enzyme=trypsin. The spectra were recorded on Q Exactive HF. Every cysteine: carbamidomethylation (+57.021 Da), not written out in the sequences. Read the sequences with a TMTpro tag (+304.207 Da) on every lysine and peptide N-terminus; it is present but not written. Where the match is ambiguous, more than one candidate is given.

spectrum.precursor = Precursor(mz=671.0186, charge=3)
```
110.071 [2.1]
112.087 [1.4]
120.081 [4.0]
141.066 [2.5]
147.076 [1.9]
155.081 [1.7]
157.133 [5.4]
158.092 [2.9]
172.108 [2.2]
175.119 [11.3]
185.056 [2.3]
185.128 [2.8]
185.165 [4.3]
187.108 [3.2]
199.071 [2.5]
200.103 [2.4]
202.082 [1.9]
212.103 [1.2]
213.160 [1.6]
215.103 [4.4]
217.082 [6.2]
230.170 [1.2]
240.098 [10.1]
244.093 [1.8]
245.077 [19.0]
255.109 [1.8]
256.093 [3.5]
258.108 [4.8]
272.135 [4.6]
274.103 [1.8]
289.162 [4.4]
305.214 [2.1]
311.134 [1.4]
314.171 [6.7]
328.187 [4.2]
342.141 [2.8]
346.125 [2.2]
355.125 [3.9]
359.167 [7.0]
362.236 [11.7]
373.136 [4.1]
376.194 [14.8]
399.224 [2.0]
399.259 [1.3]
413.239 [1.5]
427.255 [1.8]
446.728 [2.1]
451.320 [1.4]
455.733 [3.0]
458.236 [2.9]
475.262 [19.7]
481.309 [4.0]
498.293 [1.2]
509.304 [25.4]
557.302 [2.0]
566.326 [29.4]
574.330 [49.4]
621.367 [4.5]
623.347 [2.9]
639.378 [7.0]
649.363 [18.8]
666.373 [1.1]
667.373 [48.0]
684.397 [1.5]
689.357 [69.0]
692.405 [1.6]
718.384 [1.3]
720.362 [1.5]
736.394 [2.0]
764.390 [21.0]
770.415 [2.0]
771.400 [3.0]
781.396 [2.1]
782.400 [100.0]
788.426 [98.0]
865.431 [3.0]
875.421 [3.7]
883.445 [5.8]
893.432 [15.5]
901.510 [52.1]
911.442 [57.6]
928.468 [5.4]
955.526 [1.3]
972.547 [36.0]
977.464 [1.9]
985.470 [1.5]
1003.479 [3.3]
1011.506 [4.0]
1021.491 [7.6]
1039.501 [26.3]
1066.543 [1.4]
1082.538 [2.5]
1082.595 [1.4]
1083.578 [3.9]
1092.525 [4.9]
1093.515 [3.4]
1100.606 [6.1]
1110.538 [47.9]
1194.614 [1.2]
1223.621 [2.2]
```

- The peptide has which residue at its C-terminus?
  Arginine [R].

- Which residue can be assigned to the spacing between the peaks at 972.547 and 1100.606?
  The residue matching the gap of 128.059 is glutamine (Q), residue mass 128.059.

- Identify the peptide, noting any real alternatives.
  GFGTDEQAIVDVVSNR
Certainty: confident, 99%
Alternative assignments: none

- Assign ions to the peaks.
  y1 (175.119), y2 (289.162), y3 (376.194), y4 (475.262), y5 (574.330), y6 (689.357), y7 (788.426), y8 (901.510), y9 (972.547), y10 (1100.606), b1 (362.236), b2 (509.304), b3 (566.326), b4 (667.373), b5 (782.400), b6 (911.442), b7 (1039.501), b8 (1110.538), b9 (1223.621), y1-17 (158.092), y2-17 (272.135), y3-17 (359.167), y4-17 (458.236), y5-17 (557.302), y7-18 (770.415), y7-17 (771.400), y9-17 (955.526), y10-18 (1082.595), y10-17 (1083.578), b4-18 (649.363), b5-18 (764.390), b6-18 (893.432), b7-18 (1021.491), b8-18 (1092.525), b8-17 (1093.515), a2 (481.309), a4 (639.378), a6 (883.445), a7 (1011.506), a8 (1082.538), AI-28 internal (157.133), QA-28 internal (172.108), AI internal (185.128), IV-28 internal (185.165), VS internal (187.108), TD-18 internal (199.071), QA internal (200.103), SN internal (202.082), IV internal (213.160), VD internal (215.103), TD internal (217.082), EQ-18 internal (240.098), DE internal (245.077), GTD-18 internal (256.093), EQ internal (258.108), GTD internal (274.103), VDV internal (314.171), IVD internal (328.187), TDE internal (346.125), DEQ-18 internal (355.125), DEQ internal (373.136), AIVD internal (399.224), VDVV internal (413.239), IVDV internal (427.255), immonium R-17 (112.087), immonium F (120.081), intact tag (305.214)